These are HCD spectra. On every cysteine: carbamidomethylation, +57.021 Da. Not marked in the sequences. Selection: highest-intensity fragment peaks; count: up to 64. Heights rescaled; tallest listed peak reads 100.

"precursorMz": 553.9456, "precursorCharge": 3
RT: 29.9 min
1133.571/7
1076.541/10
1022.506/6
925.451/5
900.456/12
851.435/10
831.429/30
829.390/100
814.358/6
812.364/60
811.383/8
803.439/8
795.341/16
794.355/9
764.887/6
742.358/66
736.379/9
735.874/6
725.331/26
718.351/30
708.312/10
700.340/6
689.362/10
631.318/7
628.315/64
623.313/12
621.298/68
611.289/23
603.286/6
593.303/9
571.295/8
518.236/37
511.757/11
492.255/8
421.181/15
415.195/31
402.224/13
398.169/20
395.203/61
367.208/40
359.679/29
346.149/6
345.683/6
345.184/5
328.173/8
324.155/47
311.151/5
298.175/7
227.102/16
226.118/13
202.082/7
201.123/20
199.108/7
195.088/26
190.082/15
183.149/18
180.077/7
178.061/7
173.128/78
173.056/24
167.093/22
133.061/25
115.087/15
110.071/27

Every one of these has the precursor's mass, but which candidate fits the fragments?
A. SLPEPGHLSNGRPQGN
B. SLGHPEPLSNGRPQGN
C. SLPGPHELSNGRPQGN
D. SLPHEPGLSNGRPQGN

Answer: B

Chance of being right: 99%
Marked peaks: {"y1": 133.061, "y2": 190.082, "y4": 415.195, "y5": 571.295, "y6": 628.315, "y7": 742.358, "y8": 829.390, "b2": 201.123, "b4": 395.203, "b5": 492.255, "b6": 621.298, "b6^2": 311.151, "b7": 718.351, "b7^2": 359.679, "b8": 831.429, "b14^2": 735.874, "y2-NH3": 173.056, "y4-NH3": 398.169, "y6-NH3": 611.289, "y7-NH3": 725.331, "y8-H2O": 811.383, "y8-NH3": 812.364, "y9-NH3": 925.451, "y10-NH3": 1022.506, "y10-NH3^2": 511.757, "b6-H2O": 603.286, "b7-H2O": 700.340, "b9-H2O": 900.456, "a2": 173.128, "a4": 367.208, "a6": 593.303, "a8": 803.439, "int. GH-CO": 167.093, "int. GH": 195.088, "int. PE-CO": 199.108, "int. SN": 202.082, "int. PQ": 226.118, "int. PE": 227.102, "int. PLS": 298.175, "int. PEP": 324.155, "int. NGR": 328.173, "int. GHPE": 421.181, "Imm-H": 110.071, "b14^2 isotope": 736.379}